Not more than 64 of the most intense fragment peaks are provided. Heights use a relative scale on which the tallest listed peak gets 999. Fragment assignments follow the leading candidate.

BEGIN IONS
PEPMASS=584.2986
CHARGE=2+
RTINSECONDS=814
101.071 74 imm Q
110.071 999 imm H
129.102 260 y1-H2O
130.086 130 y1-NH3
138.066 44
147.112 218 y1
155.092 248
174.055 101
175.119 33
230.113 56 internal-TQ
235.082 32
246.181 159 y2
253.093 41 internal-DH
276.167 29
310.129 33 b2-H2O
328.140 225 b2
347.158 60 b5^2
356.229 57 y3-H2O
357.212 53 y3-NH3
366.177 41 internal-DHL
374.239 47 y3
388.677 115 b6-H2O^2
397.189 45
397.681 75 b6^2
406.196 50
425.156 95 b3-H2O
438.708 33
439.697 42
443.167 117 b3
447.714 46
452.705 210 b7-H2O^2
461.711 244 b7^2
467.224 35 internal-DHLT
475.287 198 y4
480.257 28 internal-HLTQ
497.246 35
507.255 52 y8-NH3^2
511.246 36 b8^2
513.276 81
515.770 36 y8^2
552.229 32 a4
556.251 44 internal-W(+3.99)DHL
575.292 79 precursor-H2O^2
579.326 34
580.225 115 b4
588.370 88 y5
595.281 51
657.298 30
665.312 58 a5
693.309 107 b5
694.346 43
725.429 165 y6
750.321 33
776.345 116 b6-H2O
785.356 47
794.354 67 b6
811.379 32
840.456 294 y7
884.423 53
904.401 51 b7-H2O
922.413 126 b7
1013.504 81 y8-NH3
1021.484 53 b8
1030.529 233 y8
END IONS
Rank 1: HW(+3.99)DHLTQVK - good
Chemical formula: C52H78N16O15 | Intensity explained: 83% | Cleavages seen: 8 of 8 | Protein's organism: Homo sapiens | Residues the ladder does not order: none

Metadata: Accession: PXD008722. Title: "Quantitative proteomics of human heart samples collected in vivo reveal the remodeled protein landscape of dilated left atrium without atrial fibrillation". Source organism: Homo sapiens. Sample conditions: material: right atrium biopsy; clinical group: mitral valve regurgitation; fraction: 2. The proteins underwent trypsin digestion. The measurements used Q Exactive as the mass spectrometer and HCD for fragmentation.